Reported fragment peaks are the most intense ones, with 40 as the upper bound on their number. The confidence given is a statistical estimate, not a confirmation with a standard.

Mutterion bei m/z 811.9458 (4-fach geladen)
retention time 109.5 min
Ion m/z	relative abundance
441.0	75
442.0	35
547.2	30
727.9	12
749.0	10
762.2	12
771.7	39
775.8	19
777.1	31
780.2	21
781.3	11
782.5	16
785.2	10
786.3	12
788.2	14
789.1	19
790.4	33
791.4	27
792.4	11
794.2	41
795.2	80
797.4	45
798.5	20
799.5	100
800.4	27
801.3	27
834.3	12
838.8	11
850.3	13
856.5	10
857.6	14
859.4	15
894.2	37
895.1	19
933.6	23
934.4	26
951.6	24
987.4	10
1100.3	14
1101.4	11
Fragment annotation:
m/z 547.2: y5
m/z 834.3: y8
m/z 933.6: y9
m/z 1100.3: b18 2+
m/z 771.7: b19 3+
Likeliest peptide: (cam)-NLDIERPTYTNLNRLISQIVSSITASLR
How sure: 30%
Alternatives: something unlisted (70%)
Observed mass: 3243.754 Da

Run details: Digestion enzyme: trypsin. Fragmentation mode: CID. Fragment masses are of low resolution, good to about 0.5 m/z.